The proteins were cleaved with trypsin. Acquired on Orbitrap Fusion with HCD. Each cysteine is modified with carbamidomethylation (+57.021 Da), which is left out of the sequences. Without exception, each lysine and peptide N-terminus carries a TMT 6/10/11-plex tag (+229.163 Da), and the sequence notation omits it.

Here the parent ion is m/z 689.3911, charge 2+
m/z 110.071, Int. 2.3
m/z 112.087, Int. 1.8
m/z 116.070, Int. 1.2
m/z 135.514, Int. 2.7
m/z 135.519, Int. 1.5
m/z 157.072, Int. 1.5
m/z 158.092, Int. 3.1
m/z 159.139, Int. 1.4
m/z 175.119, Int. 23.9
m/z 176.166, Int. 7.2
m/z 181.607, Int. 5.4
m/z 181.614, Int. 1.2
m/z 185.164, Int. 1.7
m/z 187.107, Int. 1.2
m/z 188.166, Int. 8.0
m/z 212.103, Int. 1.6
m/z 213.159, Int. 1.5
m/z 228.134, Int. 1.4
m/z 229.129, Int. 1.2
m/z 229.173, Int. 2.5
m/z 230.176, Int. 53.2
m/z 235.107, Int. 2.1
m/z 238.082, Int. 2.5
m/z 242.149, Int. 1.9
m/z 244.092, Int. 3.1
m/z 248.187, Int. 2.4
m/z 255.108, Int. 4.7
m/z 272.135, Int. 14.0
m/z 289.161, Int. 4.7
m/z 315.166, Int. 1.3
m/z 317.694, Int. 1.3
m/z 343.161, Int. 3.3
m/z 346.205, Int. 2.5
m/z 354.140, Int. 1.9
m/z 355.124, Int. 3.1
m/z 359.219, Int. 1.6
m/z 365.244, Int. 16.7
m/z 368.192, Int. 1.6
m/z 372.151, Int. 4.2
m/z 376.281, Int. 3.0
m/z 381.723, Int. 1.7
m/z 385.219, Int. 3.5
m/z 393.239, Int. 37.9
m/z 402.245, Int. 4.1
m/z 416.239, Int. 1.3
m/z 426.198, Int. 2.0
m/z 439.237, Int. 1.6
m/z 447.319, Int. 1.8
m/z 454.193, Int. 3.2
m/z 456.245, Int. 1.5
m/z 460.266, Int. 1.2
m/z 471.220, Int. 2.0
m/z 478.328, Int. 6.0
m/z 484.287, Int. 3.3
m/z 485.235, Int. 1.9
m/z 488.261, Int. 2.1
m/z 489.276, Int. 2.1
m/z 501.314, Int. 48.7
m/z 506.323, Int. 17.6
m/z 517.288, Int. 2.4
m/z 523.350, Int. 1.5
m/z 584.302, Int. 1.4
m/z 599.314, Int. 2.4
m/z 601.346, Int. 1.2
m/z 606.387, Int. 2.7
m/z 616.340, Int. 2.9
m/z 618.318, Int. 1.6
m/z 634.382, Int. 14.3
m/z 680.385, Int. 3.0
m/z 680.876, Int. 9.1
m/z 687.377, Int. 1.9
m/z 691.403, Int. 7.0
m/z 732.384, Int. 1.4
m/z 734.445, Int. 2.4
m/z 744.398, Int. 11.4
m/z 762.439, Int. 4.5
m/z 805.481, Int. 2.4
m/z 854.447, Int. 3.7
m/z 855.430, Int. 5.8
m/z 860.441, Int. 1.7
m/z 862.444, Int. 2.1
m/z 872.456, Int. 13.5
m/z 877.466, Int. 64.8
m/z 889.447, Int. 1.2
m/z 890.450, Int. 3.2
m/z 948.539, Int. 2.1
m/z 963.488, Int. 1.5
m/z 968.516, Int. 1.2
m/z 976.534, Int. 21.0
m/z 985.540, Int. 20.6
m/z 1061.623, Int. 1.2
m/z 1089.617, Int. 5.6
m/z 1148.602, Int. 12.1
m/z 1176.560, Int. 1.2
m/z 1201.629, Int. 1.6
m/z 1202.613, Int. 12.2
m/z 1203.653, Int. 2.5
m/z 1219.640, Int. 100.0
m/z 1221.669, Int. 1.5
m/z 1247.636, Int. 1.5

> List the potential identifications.
1. YIQGADVINR, 99%

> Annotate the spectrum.
112.087 R-NH3 immonium | 158.092 y(1)-NH3 | 175.119 y(1) | 185.164 internal-VI-CO | 213.159 internal-VI | 228.134 internal-IN | 242.149 internal-IQ | 244.092 internal-GAD | 272.135 y(2)-NH3 | 289.161 y(2) | 343.161 internal-GADV | 372.151 internal-QGAD | 385.219 y(3)-NH3 | 402.245 y(3) | 478.328 a(2) | 484.287 y(4)-NH3 | 501.314 y(4) | 506.323 b(2) | 599.314 y(5)-NH3 | 606.387 a(3) | 616.340 y(5) | 634.382 b(3) | 680.385 parent-H2O 2+ | 680.876 parent-NH3 2+ | 687.377 y(6) | 691.403 b(4) | 744.398 y(7) | 762.439 b(5) | 854.447 y(8)-H2O | 855.430 y(8)-NH3 | 860.441 b(6)-NH3 | 872.456 y(8) | 877.466 b(6) | 948.539 a(7) | 968.516 y(9)-NH3 | 976.534 b(7) | 985.540 y(9) | 1061.623 a(8) | 1089.617 b(8) | 1203.653 b(9)